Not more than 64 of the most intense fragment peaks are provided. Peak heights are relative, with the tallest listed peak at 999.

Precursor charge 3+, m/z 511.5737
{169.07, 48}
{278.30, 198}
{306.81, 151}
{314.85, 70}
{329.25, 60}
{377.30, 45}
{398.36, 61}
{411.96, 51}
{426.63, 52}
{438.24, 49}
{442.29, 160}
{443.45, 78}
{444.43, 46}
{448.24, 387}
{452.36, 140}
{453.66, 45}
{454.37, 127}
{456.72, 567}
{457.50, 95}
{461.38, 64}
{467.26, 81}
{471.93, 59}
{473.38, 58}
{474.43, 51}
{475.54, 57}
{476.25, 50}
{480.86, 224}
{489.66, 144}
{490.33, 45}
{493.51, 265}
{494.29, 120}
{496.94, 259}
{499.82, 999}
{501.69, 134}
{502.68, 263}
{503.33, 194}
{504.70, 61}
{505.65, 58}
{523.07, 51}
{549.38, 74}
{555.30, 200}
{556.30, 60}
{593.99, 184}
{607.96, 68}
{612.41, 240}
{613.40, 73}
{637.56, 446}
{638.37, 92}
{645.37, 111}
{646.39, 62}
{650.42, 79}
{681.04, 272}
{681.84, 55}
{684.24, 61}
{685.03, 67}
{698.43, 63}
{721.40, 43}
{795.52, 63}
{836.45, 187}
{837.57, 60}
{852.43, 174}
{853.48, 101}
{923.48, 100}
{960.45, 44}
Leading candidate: DGSSGHP[+15.9949]GPIGP[+15.9949]P[+15.9949]GPR
Est. probability: 65%
Could also be: n/a
Neutral mass: 1531.699 Da
Fragment assignments: y13++ at 637.56; y14++ at 681.04; y10++ at 496.94; y6+ at 612.41; b11-H2O++ at 480.86; y5+ at 555.30; y5++ at 278.30; y12++ or b13-H2O++ at 593.99; y4+ at 442.29; y6++ at 306.81; b11++ at 489.66; b10-H2O++ at 452.36; y14+++ at 454.37; y6+ isotope at 613.40; b10++ at 461.38; y3+ at 329.25; y5+ isotope at 556.30; y8++ at 411.96; b11-H2O+ at 960.45

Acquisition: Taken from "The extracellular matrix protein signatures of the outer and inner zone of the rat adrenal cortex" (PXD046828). The analysed material came from Rattus norvegicus. Sample conditions: strain: Sprague-Dawley; extract: decellularized extracellular matrix; sex: female. Proteolytic enzyme: trypsin. Instrument used: LTQ Orbitrap Velos. Fragmentation used: CID. MS2 resolution: low (0.5 m/z tolerance).